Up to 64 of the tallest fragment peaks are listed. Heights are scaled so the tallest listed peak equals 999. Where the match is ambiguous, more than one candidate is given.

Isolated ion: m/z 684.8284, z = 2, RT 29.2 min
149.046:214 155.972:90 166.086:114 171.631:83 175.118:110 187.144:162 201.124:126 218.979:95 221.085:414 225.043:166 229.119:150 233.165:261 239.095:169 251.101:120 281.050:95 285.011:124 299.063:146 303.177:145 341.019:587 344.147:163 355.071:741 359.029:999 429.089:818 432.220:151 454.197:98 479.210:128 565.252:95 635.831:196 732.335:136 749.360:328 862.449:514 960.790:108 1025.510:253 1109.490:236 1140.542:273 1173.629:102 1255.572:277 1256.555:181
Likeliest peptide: IDDYLW[Dioxidation]VEQR
Probability: 0.90
Mods: dioxidation on W6 | Elemental formula: C61H89N15O21 | Monoisotopic mass: 1367.6357 Da | Precursor error: +4.7 ppm | Bond coverage: 8 of 9 | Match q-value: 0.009 | Observed mass: 1367.642 Da | Stretches of unproven order: W6-V7
Peaks accounted for: 175.118 -> y1 | 201.124 -> a2 | 229.119 -> b2 | 303.177 -> y2 | 344.147 -> b3 | 432.220 -> y3 | 732.335 -> y5-NH3 | 749.360 -> y5 | 862.449 -> y6 | 1025.510 -> y7 | 1140.542 -> y8 | 1255.572 -> y9

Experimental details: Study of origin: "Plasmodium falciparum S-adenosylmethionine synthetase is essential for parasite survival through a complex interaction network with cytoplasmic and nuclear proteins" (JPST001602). The sample: organism: Plasmodium falciparum; strain: NF54; extract: streptavidin pull-down of biotinylated proteins; method: nanoLC-MS/MS Orbitrap Exploris 480 DDA positive mode. The protein sample was treated with trypsin for digestion. Spectra were acquired by HCD fragmentation.